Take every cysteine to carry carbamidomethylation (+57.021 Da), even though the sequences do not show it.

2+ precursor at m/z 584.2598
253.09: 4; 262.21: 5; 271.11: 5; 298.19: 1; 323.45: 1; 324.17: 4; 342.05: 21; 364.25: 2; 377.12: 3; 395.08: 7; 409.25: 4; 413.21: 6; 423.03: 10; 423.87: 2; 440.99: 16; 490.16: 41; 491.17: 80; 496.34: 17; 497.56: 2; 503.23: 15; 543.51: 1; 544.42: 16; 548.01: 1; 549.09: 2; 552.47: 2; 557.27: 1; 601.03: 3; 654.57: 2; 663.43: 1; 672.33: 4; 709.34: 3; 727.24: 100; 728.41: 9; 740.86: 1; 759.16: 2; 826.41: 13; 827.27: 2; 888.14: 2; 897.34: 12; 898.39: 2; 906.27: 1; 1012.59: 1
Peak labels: 253.09: b2-H2O | 262.21: y2 | 271.11: b2 | 324.17: b3-H2O | 342.05: b3 | 409.25: y3 | 413.21: a4 | 423.03: b4-H2O | 423.87: b4-H2O 13C | 440.99: b4 | 496.34: y4 | 549.09: y5-H2O | 672.33: b6 | 709.34: y6-H2O | 727.24: y6 | 728.41: y6 13C | 826.41: y7 | 827.27: y7 13C | 897.34: y8 | 898.39: y8 13C
First choice: [+42.0106]-LDAVCASM[+15.9949]SR - probable
Modified residues: acetylation on the N-terminus and oxidation on M8
Elemental formula: C45H78N14O18S2
Precursor error: -0.8 ppm
Share of listed intensity explained: 56%
Organism: Bacillus subtilis
Observed mass: 1166.505 Da

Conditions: Derived from Bacillus subtilis subsp. subtilis str. 168. Sample details: strain: 168; material: cells; medium: LB; extract: anti-FLAG affinity pull-down, in-gel tryptic digest. The protease used was trypsin. Mass spectrometer used: Q Exactive Plus. Fragment m/z values are accurate only to about 0.5.